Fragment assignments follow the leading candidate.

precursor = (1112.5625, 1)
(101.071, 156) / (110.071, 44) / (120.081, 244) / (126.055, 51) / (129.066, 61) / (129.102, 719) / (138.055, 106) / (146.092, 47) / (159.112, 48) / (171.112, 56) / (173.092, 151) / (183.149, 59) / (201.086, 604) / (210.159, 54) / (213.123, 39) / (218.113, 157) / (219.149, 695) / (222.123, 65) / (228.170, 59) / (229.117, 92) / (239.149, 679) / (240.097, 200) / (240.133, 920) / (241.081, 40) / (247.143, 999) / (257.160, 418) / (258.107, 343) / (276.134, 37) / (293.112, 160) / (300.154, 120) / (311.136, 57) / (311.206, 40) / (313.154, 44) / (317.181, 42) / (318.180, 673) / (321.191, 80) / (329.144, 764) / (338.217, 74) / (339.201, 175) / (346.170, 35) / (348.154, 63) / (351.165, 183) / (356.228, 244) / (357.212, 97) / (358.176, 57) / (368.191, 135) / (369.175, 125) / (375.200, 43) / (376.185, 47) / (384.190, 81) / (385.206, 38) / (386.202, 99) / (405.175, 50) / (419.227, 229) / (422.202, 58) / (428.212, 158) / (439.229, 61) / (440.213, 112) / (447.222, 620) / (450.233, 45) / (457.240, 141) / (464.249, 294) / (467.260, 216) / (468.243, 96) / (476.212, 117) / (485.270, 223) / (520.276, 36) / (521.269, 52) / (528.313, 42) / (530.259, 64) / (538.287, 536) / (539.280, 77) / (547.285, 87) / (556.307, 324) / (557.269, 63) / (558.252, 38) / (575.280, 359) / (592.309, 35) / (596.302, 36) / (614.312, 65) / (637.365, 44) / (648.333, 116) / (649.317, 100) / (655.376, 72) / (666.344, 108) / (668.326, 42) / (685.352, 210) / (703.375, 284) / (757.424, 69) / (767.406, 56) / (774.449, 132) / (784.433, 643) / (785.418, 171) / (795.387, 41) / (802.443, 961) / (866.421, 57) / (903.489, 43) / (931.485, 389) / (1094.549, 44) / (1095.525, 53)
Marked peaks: 247.143 [b2] | 802.443 [b7] | 329.144 [int. AEQ] | 219.149 [a2] | 318.180 [b3] | 784.433 [b7-H2O] | 447.222 [b4] | 538.287 [y4] | 931.485 [b8] | 575.280 [b5] | 703.375 [b6] | 356.228 [int. QKV] | 120.081 [F immonium] | 419.227 [a4] | 485.270 [int. EQKV] | 339.201 [int. KVE-H2O] | 785.418 [b7-NH3] | 293.112 [y2-H2O] | 428.212 [int. VAEQ] | 101.071 [Q immonium] | 457.240 [int. AEQK] | 368.191 [int. EQK-H2O] | 774.449 [a7] | 300.154 [int. VAE] | 648.333 [y5-H2O] | 666.344 [y5] | 649.317 [y5-NH3] | 386.202 [int. EQK] | 357.212 [int. KVE] | 547.285 [a5] | 557.269 [b5-H2O] | 311.136 [int. AEQ-H2O] | 866.421 [y7] | 1095.525 [precursor-NH3] | 1094.549 [precursor-H2O] | 903.489 [a8] | 795.387 [y6] | 558.252 [b5-NH3] | 520.276 [y4-H2O]
Best hit: FVAEQKVEY
Probability correct: 0.99
Molecular formula: C52H77N11O16
Monoisotopic mass: 1111.5550 Da
Backbone bonds with an ion: 7 of 8
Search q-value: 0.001
Protein match: Eukaryotic translation initiation factor 4 gamma 1 (EIF4G1, Q04637)
Position in protein: 1416-1424
Observed mass: 1111.555 Da
Residues whose order the peaks leave open: F1-V2

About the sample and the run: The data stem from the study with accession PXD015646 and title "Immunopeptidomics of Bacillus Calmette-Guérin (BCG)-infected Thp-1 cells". The study looks for mycobacterial peptides presented by HLA molecules on THP-1 macrophages infected with BCG, to find new tuberculosis vaccine antigens. HLA class I (W6/32) peptides were eluted from infected cells under several conditions (live or heat-killed BCG, with or without IFN-gamma plus anti-IL10, harvested at 1 or 7 days). Each sample was split into two HPLC fraction pools. Conditions of this sample: organism: Homo sapiens infected with Mycobacterium bovis BCG; strain: THP-1; material: macrophage-like cells (PMA-differentiated); treatment: infection with BCG-GFP; extract: HLA class I-bound peptides (W6/32 immunoprecipitation); fraction: pooled even HPLC fractions. The experiment did not involve protease digestion of the sample. Spectrometer: Orbitrap Fusion Lumos.